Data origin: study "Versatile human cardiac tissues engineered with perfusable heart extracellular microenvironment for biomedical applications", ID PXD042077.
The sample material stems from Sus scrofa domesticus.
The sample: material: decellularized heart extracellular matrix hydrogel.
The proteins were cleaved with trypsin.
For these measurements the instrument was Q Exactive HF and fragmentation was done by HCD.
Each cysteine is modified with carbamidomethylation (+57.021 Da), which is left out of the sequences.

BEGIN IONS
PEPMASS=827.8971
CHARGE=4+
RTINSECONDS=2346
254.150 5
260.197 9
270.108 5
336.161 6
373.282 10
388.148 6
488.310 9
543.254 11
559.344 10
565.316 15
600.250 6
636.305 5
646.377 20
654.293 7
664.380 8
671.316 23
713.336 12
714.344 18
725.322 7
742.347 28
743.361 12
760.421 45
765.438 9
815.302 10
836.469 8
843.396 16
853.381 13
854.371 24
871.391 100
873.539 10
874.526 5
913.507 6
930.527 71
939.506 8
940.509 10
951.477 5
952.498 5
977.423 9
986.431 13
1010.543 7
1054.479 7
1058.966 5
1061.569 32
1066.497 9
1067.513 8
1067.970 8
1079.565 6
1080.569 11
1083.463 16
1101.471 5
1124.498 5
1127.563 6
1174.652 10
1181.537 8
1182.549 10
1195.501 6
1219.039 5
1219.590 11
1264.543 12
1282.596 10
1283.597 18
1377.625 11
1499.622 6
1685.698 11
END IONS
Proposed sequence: QREEQAEPDGTEEADKSAYLMGLNSADLLK
P(correct): 0.99
Also possible: none
Modifications: none; Measured neutral mass: 3307.559 Da; Residues whose order the peaks leave open: Q1-E4, P8-D9, G10-E13, A14-D15, K16-A18, G22-L23, L29-K30
Fragment assignments: 871.39: b7, 930.53: y9, 760.42: y7, 1061.57: y10, 742.35: b6, 854.37: b7-17, 671.32: b5, 646.38: y6, 843.40: a7, 1083.46: b9, 986.43: b18^2+, 853.38: b7-18, 543.25: b4, 1685.70: b15, 1219.59: y23^2+, 559.34: y5, 373.28: y3, 1174.65: y11, 260.20: y2, 977.42: b18-18^2+, 488.31: y4, 1067.97: b19^2+, 654.29: b5-17, 725.32: b6-17, 388.15: internal NSAD, 913.51: y9-17, 1499.62: b13, 336.16: b5^2+, 270.11: internal PDG, 1124.50: b20^2+, 1058.97: b19-18^2+